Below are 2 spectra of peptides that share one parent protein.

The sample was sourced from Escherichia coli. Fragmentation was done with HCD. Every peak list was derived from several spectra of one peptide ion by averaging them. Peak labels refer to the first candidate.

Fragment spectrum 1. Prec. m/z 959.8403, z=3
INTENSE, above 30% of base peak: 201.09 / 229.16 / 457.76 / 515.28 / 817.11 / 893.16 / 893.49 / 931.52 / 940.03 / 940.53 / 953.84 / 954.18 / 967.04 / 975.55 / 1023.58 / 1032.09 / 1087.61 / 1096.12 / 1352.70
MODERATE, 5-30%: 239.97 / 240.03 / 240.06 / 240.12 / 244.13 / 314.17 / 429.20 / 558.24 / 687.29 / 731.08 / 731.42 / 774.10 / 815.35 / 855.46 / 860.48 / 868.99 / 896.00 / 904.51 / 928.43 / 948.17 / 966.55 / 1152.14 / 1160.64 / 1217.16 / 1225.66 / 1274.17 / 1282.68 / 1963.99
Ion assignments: 201.09 [b2], 314.17 [b3], 429.20 [b4], 457.76 [y8^2+], 515.28 [y9^2+], 558.24 [b5], 687.29 [b6], 815.35 [b7], 855.46 [y23^3+], 860.48 [b16^2+], 868.99 [y15^2+], 893.16 [y24^3+], 893.49 [y24^3+ isotope], 896.00 [y16-NH3^2+], 904.51 [y16^2+], 928.43 [b8], 931.52 [y17-NH3^2+], 940.03 [y17^2+], 940.53 [y17^2+ isotope], 953.84 [precursor-H2O^3+], 954.18 [precursor-NH3^3+], 966.55 [y18-H2O^2+], 967.04 [y18-NH3^2+], 975.55 [y18^2+], 1023.58 [y19-NH3^2+], 1032.09 [y19^2+], 1087.61 [y20-NH3^2+], 1096.12 [y20^2+], 1152.14 [y21-NH3^2+], 1160.64 [y21^2+], 1274.17 [y23-NH3^2+], 1282.68 [y23^2+], 1963.99 [b18]
Ranking:
1. AEIDEEQLAAAPVIIREDREAQLAAR, confident

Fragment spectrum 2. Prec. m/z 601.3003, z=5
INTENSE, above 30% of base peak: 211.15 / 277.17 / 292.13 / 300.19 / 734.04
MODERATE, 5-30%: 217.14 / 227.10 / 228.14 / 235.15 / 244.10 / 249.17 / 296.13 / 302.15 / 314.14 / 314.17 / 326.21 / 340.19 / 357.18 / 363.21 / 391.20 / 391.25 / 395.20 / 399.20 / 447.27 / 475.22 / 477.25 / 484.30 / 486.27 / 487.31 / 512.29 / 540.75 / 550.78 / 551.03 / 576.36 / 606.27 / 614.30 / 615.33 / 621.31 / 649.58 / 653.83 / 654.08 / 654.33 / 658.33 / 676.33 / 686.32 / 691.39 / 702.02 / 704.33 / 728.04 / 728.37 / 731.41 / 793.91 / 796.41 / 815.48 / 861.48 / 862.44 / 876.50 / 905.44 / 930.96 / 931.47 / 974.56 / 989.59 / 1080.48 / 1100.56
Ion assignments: 292.13 [b3], 296.13 [PES-H2O internal], 302.15 [MLG internal], 314.14 [PES internal], 340.19 [PLE internal], 363.21 [a4], 391.20 [b4], 477.25 [PLEH internal], 576.36 [y5], 614.30 [PLEHH internal], 676.33 [a7], 686.32 [b7-H2O], 691.39 [y6], 704.33 [b7], 734.04 [y19^3+], 793.91 [y14^2+], 862.44 [y15^2+], 876.50 [y8], 930.96 [y16^2+], 931.47 [y16^2+ isotope], 989.59 [y9], 1100.56 [y19^2+]
Ranking:
1. AGYVPESVPLEHHMFGMMLGKDGKPFK, confident

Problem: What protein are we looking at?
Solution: Arginine--tRNA ligase (argS, P11875).

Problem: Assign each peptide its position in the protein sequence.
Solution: AGYVPESVPLEHHMFGMMLGKDGKPFK (355-381), AEIDEEQLAAAPVIIREDREAQLAAR (474-499).

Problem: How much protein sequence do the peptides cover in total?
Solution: Out of 577 residues, 53; that is 9%.